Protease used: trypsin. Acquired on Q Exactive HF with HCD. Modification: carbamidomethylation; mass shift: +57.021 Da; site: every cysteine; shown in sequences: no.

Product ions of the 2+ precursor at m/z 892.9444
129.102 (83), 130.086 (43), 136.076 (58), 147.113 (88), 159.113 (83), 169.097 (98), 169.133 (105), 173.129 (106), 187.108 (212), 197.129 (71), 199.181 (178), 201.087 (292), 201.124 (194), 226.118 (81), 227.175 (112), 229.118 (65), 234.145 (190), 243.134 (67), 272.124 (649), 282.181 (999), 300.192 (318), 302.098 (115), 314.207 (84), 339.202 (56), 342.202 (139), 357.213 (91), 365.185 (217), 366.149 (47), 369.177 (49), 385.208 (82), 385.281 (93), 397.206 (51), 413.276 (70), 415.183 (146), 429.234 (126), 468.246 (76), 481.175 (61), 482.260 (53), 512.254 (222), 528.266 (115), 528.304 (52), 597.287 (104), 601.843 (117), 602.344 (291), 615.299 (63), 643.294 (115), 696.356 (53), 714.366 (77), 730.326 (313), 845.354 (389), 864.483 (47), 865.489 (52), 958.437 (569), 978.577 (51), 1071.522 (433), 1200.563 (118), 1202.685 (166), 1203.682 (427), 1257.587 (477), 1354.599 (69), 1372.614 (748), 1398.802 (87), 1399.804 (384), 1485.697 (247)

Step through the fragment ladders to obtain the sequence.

The precursor, m/z 892.9444 with charge state 2+, has neutral mass 1783.874 Da.

Take water plus a proton (19.018) as the start and read the y series from the C-terminus:
y1 147.113: +128.095 = K
y2 234.145: +87.032 = S
y3 365.185: +131.040 = M
y4 512.254: +147.069 = F
y5 643.294: +131.040 = M
y6 730.326: +87.032 = S
y7 845.354: +115.028 = D
y8 958.437: +113.083 = L/I
y9 1071.522: +113.085 = L/I
y10 1200.563: +129.041 = E
y11 1257.587: +57.024 = G
y12 1372.614: +115.027 = D
y13 1485.697: +113.083 = L/I
Step from the final y ion to the whole peptide (MH+): 299.18 = a gap (residues unknown)

b-ion ladder, read starting at the N-terminus, from a single proton (1.007):
b2 187.108: +186.101 = a gap, perhaps S + V
b3 300.192: +113.084 = L/I
b4 413.276: +113.084 = L/I
b5 528.304: +115.028 = D
b(n) 714.366: +186.062 = a gap, perhaps W, or A + D, or E + G

Partial sequence: [gap 186.101]LLDGELLDSMFMSK. L = Leu or Ile.

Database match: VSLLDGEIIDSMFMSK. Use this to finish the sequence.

The gap of 186.101 is VS, calculated 186.100.
Whole peptide: calculated 1783.874 Da, measured 1783.874.

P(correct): 99%
Identified fragments: {"147.113": "y1", "234.145": "y2", "365.185": "y3", "512.254": "y4", "643.294": "y5", "730.326": "y6", "845.354": "y7", "958.437": "y8", "1071.522": "y9", "1200.563": "y10", "1257.587": "y11", "1372.614": "y12", "1485.697": "y13", "187.108": "b2", "300.192": "b3", "413.276": "b4", "528.304": "b5", "714.366": "b7", "129.102": "y1-H2O", "130.086": "y1-NH3", "1354.599": "y12-H2O", "169.097": "b2-H2O", "282.181": "b3-H2O", "696.356": "b7-H2O", "159.113": "a2", "385.281": "a4", "173.129": "internal SL-CO", "199.181": "internal LL-CO", "201.124": "internal SL", "227.175": "internal LL", "229.118": "internal LD", "243.134": "internal EI", "302.098": "internal DGE", "314.207": "internal SLL", "342.202": "internal LLD", "366.149": "internal SMF", "415.183": "internal LDGE", "429.234": "internal SLLD", "481.175": "internal DSMF"}